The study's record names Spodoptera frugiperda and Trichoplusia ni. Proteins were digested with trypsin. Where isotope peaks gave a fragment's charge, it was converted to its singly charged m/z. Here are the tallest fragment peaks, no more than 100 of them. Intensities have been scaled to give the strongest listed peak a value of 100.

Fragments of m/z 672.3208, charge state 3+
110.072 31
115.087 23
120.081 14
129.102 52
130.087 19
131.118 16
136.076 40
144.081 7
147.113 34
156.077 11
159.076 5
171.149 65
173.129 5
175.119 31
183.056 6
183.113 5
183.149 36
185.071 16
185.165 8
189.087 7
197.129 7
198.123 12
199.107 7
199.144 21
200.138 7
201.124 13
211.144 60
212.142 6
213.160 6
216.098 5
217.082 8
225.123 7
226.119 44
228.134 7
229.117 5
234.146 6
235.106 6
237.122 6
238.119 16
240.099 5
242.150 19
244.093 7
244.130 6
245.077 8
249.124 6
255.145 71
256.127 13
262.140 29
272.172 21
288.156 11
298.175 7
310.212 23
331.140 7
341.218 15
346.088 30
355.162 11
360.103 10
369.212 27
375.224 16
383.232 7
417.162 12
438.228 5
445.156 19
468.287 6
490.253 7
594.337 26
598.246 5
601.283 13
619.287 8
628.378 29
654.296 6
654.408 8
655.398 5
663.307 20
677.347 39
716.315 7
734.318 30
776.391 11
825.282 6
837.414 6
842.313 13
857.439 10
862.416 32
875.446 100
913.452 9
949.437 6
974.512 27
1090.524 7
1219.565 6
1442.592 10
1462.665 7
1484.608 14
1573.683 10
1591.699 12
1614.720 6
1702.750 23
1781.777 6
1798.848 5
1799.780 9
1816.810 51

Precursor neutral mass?
2013.941 Da. Working: subtract the proton mass 1.00728 from the m/z, then multiply by 3.

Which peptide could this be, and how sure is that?
VVPQENEEDIKDEDIDK
ID confidence: secure, 99%

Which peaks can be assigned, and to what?
a2 (171.149), y1-18 (129.102), y15 (1816.810), y1 (147.113), y7 (862.416), y6 (734.318), y2 (262.140), b2 (199.144), y1-17 (130.087), y3 (375.224), y5-18 (601.283), y13 (1591.699), internal PQE (355.162), y13-18 (1573.683), internal DED (360.103), y15-17 (1799.780), y9 (1090.524), y4 (490.253), y12 (1462.665), y6-18 (716.315), y10 (1219.565), y2-18 (244.130), y16-18^2 (949.437), internal PQENE (598.246)